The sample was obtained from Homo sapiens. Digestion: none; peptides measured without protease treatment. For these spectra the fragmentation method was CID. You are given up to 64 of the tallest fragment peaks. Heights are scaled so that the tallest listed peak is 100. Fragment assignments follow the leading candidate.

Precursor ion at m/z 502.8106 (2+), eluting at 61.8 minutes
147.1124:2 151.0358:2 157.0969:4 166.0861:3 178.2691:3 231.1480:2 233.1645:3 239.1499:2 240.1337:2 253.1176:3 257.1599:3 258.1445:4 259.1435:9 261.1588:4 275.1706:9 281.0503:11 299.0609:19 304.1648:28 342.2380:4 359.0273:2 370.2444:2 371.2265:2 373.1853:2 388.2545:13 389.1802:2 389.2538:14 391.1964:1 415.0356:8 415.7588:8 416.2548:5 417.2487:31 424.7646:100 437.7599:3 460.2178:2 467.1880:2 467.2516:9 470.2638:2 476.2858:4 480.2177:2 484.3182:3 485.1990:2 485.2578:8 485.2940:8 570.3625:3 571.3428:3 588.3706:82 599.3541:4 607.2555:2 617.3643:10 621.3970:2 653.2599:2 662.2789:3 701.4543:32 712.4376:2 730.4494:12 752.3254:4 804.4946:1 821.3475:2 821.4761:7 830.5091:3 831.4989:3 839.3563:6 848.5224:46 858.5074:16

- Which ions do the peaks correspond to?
  147.1124 (y1), 275.1706 (y2), 388.2545 (y3), 588.3706 (y5), 701.4543 (y6), 848.5224 (y7), 424.7646 (y7(2+)), 157.0969 (b2), 304.1648 (b3), 417.2487 (b4), 617.3643 (b6), 730.4494 (b7), 858.5074 (b8), 257.1599 (y2-H2O), 258.1445 (y2-NH3), 370.2444 (y3-H2O), 371.2265 (y3-NH3), 570.3625 (y5-H2O), 571.3428 (y5-NH3), 830.5091 (y7-H2O), 831.4989 (y7-NH3), 415.7588 (y7-H2O(2+)), 416.2548 (y7-NH3(2+)), 599.3541 (b6-H2O), 712.4376 (b7-H2O), 389.2538 (a4), 233.1645 (internal FL-CO), 261.1588 (internal FL)

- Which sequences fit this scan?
  1. GVFLSLIQK (prob. 99%)